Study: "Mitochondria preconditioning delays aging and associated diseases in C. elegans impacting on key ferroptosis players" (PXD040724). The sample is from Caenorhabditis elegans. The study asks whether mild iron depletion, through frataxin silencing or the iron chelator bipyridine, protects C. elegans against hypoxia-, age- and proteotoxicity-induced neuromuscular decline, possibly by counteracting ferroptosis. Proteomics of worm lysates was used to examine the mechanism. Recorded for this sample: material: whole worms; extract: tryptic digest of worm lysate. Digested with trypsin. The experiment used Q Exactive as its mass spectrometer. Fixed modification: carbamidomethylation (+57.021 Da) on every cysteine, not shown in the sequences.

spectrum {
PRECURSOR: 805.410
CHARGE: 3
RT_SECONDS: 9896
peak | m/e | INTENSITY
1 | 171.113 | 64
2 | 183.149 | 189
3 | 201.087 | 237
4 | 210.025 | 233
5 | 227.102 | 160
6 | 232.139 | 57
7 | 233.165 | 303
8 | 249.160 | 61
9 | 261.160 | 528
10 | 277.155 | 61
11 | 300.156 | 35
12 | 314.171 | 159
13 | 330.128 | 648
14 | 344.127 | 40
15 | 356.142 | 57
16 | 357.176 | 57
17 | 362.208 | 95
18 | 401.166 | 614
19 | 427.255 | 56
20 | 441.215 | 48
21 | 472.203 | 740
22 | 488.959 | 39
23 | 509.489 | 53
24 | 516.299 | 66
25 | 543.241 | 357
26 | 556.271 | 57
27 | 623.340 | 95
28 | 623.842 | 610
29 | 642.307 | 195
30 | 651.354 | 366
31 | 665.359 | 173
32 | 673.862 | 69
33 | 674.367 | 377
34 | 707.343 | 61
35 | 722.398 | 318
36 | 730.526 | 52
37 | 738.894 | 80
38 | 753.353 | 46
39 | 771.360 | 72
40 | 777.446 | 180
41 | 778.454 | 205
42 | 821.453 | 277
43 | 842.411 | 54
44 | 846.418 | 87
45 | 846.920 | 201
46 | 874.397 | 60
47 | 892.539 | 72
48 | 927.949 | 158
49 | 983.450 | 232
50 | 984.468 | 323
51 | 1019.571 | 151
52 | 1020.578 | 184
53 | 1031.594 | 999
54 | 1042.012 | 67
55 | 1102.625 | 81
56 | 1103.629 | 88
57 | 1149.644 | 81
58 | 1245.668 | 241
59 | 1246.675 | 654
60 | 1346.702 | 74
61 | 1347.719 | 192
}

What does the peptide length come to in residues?
Number of residues: 23.

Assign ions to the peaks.
* 171.11 = int(AV)
* 201.09 = b2
* 300.16 = int(AVE)
* 330.13 = b3
* 357.18 = int(EVQ)
* 401.17 = b4
* 441.22 = y3
* 472.20 = b5
* 516.30 = y9²⁺
* 543.24 = b6
* 642.31 = b7
* 651.35 = y5
* 722.40 = y6
* 771.36 = b8
* 821.45 = y7
* 1031.59 = y9
* 1102.63 = y10
* 1103.63 = y10 M+1

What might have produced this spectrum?
* [Acetyl]-SAEAAAVEVQANEAPIVAPIMYK (0.99)

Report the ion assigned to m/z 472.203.
m/z 472.203 is b5: the first 5 residues (SAEAA), charge 1+.

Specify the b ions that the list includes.
b2, b3, b4, b5, b6, b7 and b8.

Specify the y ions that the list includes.
y3, y5, y6, y7, y9 and y10.

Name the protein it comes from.
Skp1-related protein (skr-7, G5EDY3), residues 2 to 24.